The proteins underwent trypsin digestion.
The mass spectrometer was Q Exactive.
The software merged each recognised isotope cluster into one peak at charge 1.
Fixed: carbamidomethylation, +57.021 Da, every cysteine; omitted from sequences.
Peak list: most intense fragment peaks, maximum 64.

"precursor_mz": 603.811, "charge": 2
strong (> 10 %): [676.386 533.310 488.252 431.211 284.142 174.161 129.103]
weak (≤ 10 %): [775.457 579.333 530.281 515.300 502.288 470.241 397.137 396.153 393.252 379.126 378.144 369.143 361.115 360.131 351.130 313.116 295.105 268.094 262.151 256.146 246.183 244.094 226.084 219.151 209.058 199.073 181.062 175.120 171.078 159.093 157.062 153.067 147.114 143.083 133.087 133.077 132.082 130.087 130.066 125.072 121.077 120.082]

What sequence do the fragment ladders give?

In neutral form, the 2+ precursor at m/z 603.811 has a mass of 1205.607 Da.

y series read C-terminus first; origin at water plus a proton (19.018):
y1 147.114: +128.096 = K
y2 246.183: +99.069 = V
y3 393.252: +147.069 = F
y4 579.333: +186.081 = W
y5 676.386: +97.053 = P
y6 775.457: +99.071 = V
The whole peptide (MH+) lies 431.16 above the last y ion, matching residues left unassigned

Sequence with mass gaps: <gap 431.16>VPWFVK.

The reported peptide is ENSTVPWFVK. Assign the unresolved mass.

431.16 Da is ENST, whose residues add up to 431.165.
The whole peptide comes to 1205.608 Da, against 1205.607 measured.

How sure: 0.99
Interpreted peaks:
147.114: y1
246.183: y2
393.252: y3
579.333: y4
676.386: y5
775.457: y6
244.094: b2
129.103: y1-H2O
130.087: y1-NH3
226.084: b2-H2O
313.116: b3-H2O
431.211: int PWF
530.281: int VPWF
120.082: immonium F
159.093: immonium W